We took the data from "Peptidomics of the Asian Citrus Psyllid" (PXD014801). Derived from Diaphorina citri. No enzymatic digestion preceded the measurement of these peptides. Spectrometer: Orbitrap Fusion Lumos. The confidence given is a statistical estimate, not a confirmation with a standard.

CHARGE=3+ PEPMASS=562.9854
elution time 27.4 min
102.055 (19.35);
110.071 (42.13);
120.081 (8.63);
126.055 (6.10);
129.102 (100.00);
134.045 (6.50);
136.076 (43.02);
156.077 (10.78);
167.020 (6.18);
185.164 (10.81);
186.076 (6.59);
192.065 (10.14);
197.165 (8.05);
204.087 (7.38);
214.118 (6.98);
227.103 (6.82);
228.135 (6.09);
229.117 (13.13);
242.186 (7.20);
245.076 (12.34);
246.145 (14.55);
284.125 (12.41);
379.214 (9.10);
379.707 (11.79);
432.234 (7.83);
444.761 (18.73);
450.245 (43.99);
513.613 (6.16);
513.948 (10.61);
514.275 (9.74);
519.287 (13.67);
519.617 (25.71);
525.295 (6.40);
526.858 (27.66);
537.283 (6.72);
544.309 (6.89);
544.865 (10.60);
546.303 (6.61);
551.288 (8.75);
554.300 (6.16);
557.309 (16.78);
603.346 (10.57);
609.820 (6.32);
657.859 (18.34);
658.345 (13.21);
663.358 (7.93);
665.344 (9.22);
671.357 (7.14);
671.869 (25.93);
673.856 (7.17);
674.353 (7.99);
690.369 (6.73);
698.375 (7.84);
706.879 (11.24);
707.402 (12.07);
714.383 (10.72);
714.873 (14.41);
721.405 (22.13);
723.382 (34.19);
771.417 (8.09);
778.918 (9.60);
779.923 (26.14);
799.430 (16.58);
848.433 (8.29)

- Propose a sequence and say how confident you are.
  KLVQTNDLRHHVNL (almost certain)

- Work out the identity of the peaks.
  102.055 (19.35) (n/a);
110.071 (42.13) (immonium H);
120.081 (8.63) (n/a);
126.055 (6.10) (n/a);
129.102 (100.00) (n/a);
134.045 (6.50) (n/a);
136.076 (43.02) (n/a);
156.077 (10.78) (n/a);
167.020 (6.18) (n/a);
185.164 (10.81) (n/a);
186.076 (6.59) (n/a);
192.065 (10.14) (n/a);
197.165 (8.05) (n/a);
204.087 (7.38) (n/a);
214.118 (6.98) (n/a);
227.103 (6.82) (n/a);
228.135 (6.09) (y2-H2O);
229.117 (13.13) (y2-NH3);
242.186 (7.20) (b2);
245.076 (12.34) (n/a);
246.145 (14.55) (y2);
284.125 (12.41) (n/a);
379.214 (9.10) (n/a);
379.707 (11.79) (y6-NH3²⁺);
432.234 (7.83) (n/a);
444.761 (18.73) (y7²⁺);
450.245 (43.99) (n/a);
513.613 (6.16) (n/a);
513.948 (10.61) (n/a);
514.275 (9.74) (n/a);
519.287 (13.67) (n/a);
519.617 (25.71) (n/a);
525.295 (6.40) (n/a);
526.858 (27.66) (n/a);
537.283 (6.72) (n/a);
544.309 (6.89) (internal LRHH);
544.865 (10.60) (n/a);
546.303 (6.61) (n/a);
551.288 (8.75) (n/a);
554.300 (6.16) (n/a);
557.309 (16.78) (precursor-NH3³⁺);
603.346 (10.57) (b10²⁺);
609.820 (6.32) (y10²⁺);
657.859 (18.34) (n/a);
658.345 (13.21) (n/a);
663.358 (7.93) (b11-NH3²⁺);
665.344 (9.22) (n/a);
671.357 (7.14) (n/a);
671.869 (25.93) (b11²⁺);
673.856 (7.17) (y11²⁺);
674.353 (7.99) (y11²⁺+i);
690.369 (6.73) (n/a);
698.375 (7.84) (n/a);
706.879 (11.24) (n/a);
707.402 (12.07) (n/a);
714.383 (10.72) (y12-H2O²⁺);
714.873 (14.41) (y12-NH3²⁺);
721.405 (22.13) (b12²⁺);
723.382 (34.19) (y12²⁺);
771.417 (8.09) (y13-NH3²⁺);
778.918 (9.60) (n/a);
779.923 (26.14) (y13²⁺);
799.430 (16.58) (b7);
848.433 (8.29) (n/a)

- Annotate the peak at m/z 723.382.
  Peak at m/z 723.382, assigned y12²⁺: the last 12 residues (VQTNDLRHHVNL), charge 2+.

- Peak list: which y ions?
  y2, y7, y10, y11, y12 and y13.